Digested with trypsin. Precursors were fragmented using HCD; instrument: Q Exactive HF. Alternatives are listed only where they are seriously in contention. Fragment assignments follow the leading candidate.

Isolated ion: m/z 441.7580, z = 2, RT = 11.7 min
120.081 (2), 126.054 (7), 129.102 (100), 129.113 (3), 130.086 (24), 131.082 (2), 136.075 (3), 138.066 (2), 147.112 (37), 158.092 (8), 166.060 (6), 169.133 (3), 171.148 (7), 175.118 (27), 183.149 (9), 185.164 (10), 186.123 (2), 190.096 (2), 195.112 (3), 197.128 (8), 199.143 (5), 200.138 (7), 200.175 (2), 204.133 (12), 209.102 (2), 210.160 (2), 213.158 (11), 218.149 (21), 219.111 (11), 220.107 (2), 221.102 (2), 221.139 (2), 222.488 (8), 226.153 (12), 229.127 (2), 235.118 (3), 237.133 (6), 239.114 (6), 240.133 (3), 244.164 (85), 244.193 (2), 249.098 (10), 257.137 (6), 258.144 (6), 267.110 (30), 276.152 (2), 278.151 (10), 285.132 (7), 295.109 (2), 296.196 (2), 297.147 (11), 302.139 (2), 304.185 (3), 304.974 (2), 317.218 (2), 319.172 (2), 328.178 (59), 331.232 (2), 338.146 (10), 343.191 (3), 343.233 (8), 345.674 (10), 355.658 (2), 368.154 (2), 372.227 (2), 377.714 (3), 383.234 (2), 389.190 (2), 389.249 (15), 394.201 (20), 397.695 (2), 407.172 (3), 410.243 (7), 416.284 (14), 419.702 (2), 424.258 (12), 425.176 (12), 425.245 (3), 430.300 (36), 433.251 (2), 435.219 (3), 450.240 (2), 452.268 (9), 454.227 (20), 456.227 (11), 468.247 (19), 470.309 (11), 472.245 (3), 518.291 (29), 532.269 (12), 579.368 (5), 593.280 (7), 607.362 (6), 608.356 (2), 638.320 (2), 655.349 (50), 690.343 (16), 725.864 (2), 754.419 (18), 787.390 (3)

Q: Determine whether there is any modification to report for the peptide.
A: Negative.

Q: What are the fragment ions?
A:
m/z 129.113: imm(R)
m/z 158.092: y1-NH3
m/z 175.118: y1
m/z 200.175: a2
m/z 210.160: b2-H2O
m/z 319.172: y5-H2O^2
m/z 328.178: y5^2
m/z 368.154: int HET
m/z 372.227: y3-NH3
m/z 377.714: y6^2
m/z 389.249: y3
m/z 433.251: precursor-NH3^2
m/z 518.291: y4
m/z 638.320: y5-NH3
m/z 655.349: y5
m/z 754.419: y6

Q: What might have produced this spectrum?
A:
1. KVHETLR, 98%

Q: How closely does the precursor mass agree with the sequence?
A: Computed m/z 441.7614, giving -7.8 ppm error.